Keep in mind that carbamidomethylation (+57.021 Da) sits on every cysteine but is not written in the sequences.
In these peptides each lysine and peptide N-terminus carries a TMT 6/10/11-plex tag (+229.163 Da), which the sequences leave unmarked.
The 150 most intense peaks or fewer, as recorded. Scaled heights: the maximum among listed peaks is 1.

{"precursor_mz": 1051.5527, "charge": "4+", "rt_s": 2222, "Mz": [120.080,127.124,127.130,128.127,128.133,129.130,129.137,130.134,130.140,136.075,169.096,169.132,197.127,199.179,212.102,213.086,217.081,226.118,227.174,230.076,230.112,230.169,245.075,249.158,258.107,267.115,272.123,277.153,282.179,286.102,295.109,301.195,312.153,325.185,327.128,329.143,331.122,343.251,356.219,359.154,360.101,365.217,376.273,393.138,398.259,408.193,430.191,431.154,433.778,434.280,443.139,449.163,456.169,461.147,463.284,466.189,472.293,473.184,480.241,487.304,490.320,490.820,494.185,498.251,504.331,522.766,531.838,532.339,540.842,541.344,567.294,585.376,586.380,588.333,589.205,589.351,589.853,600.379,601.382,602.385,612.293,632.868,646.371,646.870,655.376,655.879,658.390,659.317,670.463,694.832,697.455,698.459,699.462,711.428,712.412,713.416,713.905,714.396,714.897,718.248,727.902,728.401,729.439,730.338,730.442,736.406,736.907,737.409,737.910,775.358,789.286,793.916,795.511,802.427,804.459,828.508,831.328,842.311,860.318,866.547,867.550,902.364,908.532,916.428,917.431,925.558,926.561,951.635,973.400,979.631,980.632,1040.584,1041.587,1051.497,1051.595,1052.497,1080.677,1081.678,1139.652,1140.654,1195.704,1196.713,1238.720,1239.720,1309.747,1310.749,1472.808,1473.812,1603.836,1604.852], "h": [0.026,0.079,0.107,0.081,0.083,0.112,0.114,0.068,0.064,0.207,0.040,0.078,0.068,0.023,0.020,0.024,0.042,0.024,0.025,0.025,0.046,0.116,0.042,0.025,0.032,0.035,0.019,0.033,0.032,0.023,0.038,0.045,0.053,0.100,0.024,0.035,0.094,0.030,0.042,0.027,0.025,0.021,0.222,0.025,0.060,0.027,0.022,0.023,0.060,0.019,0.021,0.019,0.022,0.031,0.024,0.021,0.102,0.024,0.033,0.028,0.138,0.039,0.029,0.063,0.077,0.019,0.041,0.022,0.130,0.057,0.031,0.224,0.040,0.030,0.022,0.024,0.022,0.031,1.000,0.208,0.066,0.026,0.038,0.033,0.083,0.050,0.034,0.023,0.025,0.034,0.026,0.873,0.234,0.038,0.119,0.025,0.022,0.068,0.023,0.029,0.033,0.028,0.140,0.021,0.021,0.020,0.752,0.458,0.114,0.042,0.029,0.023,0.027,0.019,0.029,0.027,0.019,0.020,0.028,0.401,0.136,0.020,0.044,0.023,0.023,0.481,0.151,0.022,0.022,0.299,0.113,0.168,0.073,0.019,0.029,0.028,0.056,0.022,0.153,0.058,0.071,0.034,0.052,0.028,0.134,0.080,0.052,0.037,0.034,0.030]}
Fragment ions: 127.124 is tag reporter, 127.130 is tag reporter, 128.127 is tag reporter, 128.133 is tag reporter, 129.130 is tag reporter, 129.137 is tag reporter, 130.134 is tag reporter, 130.140 is tag reporter, 136.075 is Y immonium, 169.096 is int(PA), 169.132 is int(PV-CO), 197.127 is int(PV), 199.179 is int(LL-CO), 212.102 is int(TQ-H2O), 213.086 is int(DP), 217.081 is int(TD), 226.118 is int(QP), 227.174 is int(LL), 230.076 is int(DN), 230.112 is int(TQ), 230.169 is cleaved tag, 245.075 is int(DE), 249.158 is int(YL-CO), 258.107 is int(QE), 267.115 is int(YM-CO), 272.123 is int(EAA), 277.153 is int(YL), 282.179 is int(LPA), 295.109 is int(YM), 301.195 is y3++, 312.153 is int(VDP), 325.185 is int(PVQ), 329.143 is int(QEA), 331.122 is int(TDN), 343.251 is b1, 359.154 is int(TQE), 360.101 is int(DED), 376.273 is y1, 393.138 is int(DNY), 408.193 is int(MYL), 430.191 is int(TQEA), 461.147 is int(DEDT), 463.284 is y6++, 472.293 is b2, 473.184 is int(IDED), 487.304 is y2-NH3, 494.185 is int(TDNY), 498.251 is int(PALTD), 504.331 is y2, 585.376 is b3, 586.380 is b3 13C, 601.382 is y3, 602.385 is y3 13C, 612.293 is int(PALTDN), 646.371 is y10-H2O++, 646.870 is y10-H2O++ 13C, 655.376 is y10++, 655.879 is y10++ 13C, 670.463 is a4, 698.459 is b4, 699.462 is b4 13C, 711.428 is y4-H2O, 712.412 is y4-NH3, 713.416 is y4-NH3 13C, 729.439 is y4, 730.442 is y4 13C, 795.511 is b5, 828.508 is y5, 866.547 is b6, 867.550 is b6 13C, 908.532 is y6-NH3, 925.558 is y6, 926.561 is y6 13C, 951.635 is a7, 979.631 is b7, 980.632 is b7 13C, 1040.584 is y7, 1041.587 is y7 13C, 1080.677 is b8, 1081.678 is b8 13C, 1139.652 is y8, 1140.654 is y8 13C, 1195.704 is b9, 1196.713 is b9 13C, 1238.720 is y9, 1239.720 is y9 13C, 1309.747 is b10, 1310.749 is b10 13C, 1472.808 is b11, 1473.812 is b11 13C, 1603.836 is b12, 1604.852 is b12 13C
Call: IELLPALTDNYMYLIIDEDTQEAAVVDPVQPQK
Probability correct: 0.99
Calculated mass: 4202.2114 Da
Error: -7.1 ppm
Precursor neutral mass: 4202.182 Da

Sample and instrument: The proteins underwent trypsin digestion. Ions fragmented via HCD.